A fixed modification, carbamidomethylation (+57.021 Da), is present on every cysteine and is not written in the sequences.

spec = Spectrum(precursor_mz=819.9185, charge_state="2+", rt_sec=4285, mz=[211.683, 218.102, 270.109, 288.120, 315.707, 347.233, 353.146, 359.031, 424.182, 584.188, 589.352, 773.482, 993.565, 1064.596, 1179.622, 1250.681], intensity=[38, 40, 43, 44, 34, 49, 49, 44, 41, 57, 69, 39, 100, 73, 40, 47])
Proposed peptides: {"ESATADAGYAILEK[Lactyl]K": 0.75, "ESATADAGYAILEKK[Lactyl]": 0.15}
The doubt is over which residue is modified.
Taxon: Homo sapiens
Assigned peaks (top candidate): 347.233 y2 +K[Lactyl]K | 589.352 y4 +LE | 773.482 y6 +AI | 993.565 y8 +GY | 1064.596 y9 +A | 1179.622 y10 +D | 1250.681 y11 +A | 288.120 b3 +ESA | 270.109 b3-H2O

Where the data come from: The sample derives from Homo sapiens. Sample details: strain: HepG2; material: cells; health: hepatoblastoma; genotype: wild type; extract: lysine lactylation peptide enrichment (pan anti-Kla). The proteins underwent trypsin digestion. The measurements used Q Exactive HF as the mass spectrometer and HCD for fragmentation.